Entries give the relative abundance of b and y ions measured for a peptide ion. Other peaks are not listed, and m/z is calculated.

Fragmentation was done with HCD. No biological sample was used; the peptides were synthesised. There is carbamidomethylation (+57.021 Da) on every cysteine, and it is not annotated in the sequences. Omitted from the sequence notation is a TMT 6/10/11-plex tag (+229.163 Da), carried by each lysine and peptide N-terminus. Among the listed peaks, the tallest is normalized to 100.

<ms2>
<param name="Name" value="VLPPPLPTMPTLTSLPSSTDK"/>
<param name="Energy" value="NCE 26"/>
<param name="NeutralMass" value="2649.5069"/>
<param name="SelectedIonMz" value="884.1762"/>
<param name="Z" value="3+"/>
<mass_to_charge>376.2757 432.2372 442.3227 846.5651 863.4672 976.5513 1044.6655 1063.5833 1164.6310 1175.7059</mass_to_charge>
<I>12 12 12 38 100 8 4 8 8 27</I>
<label>"y(1)" "y(6)²⁺" "b(2)" "b(6)" "y(6)" "y(7)" "b(8)" "y(8)" "y(9)" "b(9)"</label>
</ms2>

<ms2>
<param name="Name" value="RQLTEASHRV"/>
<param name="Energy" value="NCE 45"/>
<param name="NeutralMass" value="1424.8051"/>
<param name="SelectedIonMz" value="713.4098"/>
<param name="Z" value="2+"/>
<mass_to_charge>274.1874 386.2713 411.2463 429.2558 464.7743 508.2903 514.3299 569.3154 576.8198 627.4139 654.8704 698.3580 728.4617 799.4057 857.5042 928.5413 1015.5734 1040.5483 1152.6323</mass_to_charge>
<I>55 100 34 48 34 31 21 86 48 14 41 14 14 21 79 45 62 34 66</I>
<label>"y(2)" "b(1)" "y(3)" "b(5)²⁺" "b(6)²⁺" "b(7)²⁺" "b(2)" "y(5)" "b(8)²⁺" "b(3)" "b(9)²⁺" "y(6)" "b(4)" "y(7)" "b(5)" "b(6)" "b(7)" "y(9)" "b(8)"</label>
</ms2>

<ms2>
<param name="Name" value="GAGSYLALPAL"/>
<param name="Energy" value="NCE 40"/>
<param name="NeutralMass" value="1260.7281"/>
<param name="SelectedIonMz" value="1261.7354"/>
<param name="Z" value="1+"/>
<mass_to_charge>287.1917 300.1918 358.2288 415.2502 502.2823 665.3456 778.4297 849.4668 962.5508</mass_to_charge>
<I>14 5 13 18 71 100 62 24 1</I>
<label>"b(1)" "y(3)" "b(2)" "b(3)" "b(4)" "b(5)" "b(6)" "b(7)" "b(8)"</label>
</ms2>

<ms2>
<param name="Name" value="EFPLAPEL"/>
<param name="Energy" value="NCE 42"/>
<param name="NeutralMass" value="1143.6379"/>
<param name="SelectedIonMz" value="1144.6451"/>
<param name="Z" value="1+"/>
<mass_to_charge>261.1445 358.1973 359.2128 429.2344 506.2812 603.3340 716.4180</mass_to_charge>
<I>1 9 100 2 45 26 9</I>
<label>"y(2)" "y(3)" "b(1)" "y(4)" "b(2)" "b(3)" "b(4)"</label>
</ms2>

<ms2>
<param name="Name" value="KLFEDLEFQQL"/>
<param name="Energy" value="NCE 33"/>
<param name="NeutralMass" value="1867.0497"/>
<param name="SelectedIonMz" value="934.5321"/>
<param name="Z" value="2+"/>
<mass_to_charge>132.1019 260.1605 388.2191 535.2875 546.3287 587.4281 602.8707 667.3920 700.5121 740.9262 804.9555 868.9848 976.6232 1091.6501 1204.7341 1333.7767 1480.8452 1608.9038</mass_to_charge>
<I>3 14 4 2 64 10 22 100 5 53 67 29 5 15 7 21 8 4</I>
<label>"y(1)" "y(2)" "y(3)" "y(4)" "b(5)²⁺" "b(1)" "b(6)²⁺" "b(7)²⁺" "b(2)" "b(8)²⁺" "b(9)²⁺" "b(10)²⁺" "b(4)" "b(5)" "b(6)" "b(7)" "b(8)" "b(9)"</label>
</ms2>

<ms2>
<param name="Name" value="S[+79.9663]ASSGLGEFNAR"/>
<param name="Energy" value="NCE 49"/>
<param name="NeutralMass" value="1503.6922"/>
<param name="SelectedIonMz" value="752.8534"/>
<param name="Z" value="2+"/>
<mass_to_charge>175.1190 246.1561 360.1990 397.1686 507.2674 636.3100 693.3315 699.2912 863.4370 869.3967 1037.5011</mass_to_charge>
<I>100 27 12 14 31 3 8 4 6 2 3</I>
<label>"y(1)" "y(2)" "y(3)" "b(1)" "y(4)" "y(5)" "y(6)" "b(5)" "y(8)" "b(7)" "y(10)"</label>
</ms2>

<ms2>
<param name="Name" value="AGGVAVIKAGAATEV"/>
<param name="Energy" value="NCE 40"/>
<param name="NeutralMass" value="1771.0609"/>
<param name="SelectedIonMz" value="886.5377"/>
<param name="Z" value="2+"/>
<mass_to_charge>301.2073 358.2288 415.2502 514.3187 577.8867 585.3558 613.4053 641.9160 677.4346 684.4242 712.9531 763.4769 797.5082 827.9982 975.5672 1088.6512 1258.7568</mass_to_charge>
<I>43 41 37 55 57 97 28 47 44 100 35 14 54 10 15 11 6</I>
<label>"b(1)" "b(2)" "b(3)" "b(4)" "b(8)²⁺" "b(5)" "b(9)²⁺" "b(10)²⁺" "b(11)²⁺" "b(6)" "b(12)²⁺" "b(13)²⁺" "b(7)" "b(14)²⁺" "y(8)" "y(9)" "y(11)"</label>
</ms2>